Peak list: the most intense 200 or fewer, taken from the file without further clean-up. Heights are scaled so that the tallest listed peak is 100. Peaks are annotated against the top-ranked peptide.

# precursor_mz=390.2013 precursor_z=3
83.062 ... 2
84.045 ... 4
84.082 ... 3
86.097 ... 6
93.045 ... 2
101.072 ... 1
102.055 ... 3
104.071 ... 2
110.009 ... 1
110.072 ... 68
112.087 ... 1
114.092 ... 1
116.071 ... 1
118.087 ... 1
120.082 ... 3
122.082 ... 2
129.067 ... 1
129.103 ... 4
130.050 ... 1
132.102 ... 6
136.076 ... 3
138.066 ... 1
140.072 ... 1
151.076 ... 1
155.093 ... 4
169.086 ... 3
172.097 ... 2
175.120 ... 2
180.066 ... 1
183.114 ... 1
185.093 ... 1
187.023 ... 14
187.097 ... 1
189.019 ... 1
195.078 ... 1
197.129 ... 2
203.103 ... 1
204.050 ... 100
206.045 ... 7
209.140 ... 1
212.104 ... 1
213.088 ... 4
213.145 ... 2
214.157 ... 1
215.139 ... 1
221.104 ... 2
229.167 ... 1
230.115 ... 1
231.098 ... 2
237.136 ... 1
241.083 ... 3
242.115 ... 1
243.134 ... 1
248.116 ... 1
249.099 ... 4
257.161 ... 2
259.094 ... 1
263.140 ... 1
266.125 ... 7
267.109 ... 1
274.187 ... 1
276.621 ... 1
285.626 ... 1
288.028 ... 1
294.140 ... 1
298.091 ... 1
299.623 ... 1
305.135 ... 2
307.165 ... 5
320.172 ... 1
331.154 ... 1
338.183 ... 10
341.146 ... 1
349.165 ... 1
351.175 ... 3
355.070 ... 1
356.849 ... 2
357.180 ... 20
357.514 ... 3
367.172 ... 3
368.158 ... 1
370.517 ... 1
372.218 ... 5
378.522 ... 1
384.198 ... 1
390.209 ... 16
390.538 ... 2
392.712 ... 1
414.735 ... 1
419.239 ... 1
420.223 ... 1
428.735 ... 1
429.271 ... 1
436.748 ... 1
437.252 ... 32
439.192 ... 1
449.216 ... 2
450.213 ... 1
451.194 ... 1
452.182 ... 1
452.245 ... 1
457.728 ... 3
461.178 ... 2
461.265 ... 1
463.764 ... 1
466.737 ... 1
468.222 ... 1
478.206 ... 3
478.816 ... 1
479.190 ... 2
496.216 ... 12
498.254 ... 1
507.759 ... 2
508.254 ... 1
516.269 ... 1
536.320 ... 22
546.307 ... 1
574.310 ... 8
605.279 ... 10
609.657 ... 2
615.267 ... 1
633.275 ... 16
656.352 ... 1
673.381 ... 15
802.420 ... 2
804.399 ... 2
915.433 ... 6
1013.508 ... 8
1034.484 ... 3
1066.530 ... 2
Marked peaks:
y1 +V: 118.09
y2 +R: 274.19
y3 +Y: 437.25
y4 +V: 536.32
y5 +H: 673.38
y6 +E: 802.42
y8 2+ +QT: 516.27
b2 +HQ: 266.13
b3 +T: 367.17
b4 +E: 496.22
b5 +H: 633.28
y2-NH3: 257.16
y3-H2O: 419.24
y3-NH3: 420.22
y5-NH3: 656.35
y6-H2O 2+: 392.71
y8-NH3 2+: 507.76
b2-H2O: 248.12
b2-NH3: 249.10
b3-H2O: 349.17
b4-H2O: 478.21
b4-NH3: 479.19
b5-H2O: 615.27
b8-NH3: 1034.48
a4: 468.22
a5: 605.28
parent-H2O 3+: 384.20
int TE-CO: 203.10
int HV-CO: 209.14
int QT-H2O: 212.10
int TE-H2O: 213.09
int QT: 230.12
int TE: 231.10
int HV: 237.14
int VY: 263.14
int EH: 267.11
int YR: 320.17
int TEH: 368.16
imm. E-H2O: 84.05
imm. Q: 101.07
imm. E: 102.06
imm. H: 110.07
imm. R-NH3: 112.09
imm. Y: 136.08
Likeliest peptide: HQTEHVYRV
Assignment confidence: 50%
Close rivals: QHTEHVYRV (50%)
Different peptides fit this precursor.
Measured neutral mass: 1167.582 Da

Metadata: Organism(s): Homo sapiens. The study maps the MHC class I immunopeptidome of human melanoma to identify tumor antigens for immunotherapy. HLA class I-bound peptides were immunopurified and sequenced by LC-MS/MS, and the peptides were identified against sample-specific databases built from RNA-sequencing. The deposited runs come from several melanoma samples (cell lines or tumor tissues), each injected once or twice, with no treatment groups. Recorded for this sample: extract: MHC class I immunoprecipitated peptides. Digestion protocol: none (no protease). What were the spectra measured on? orbitrap.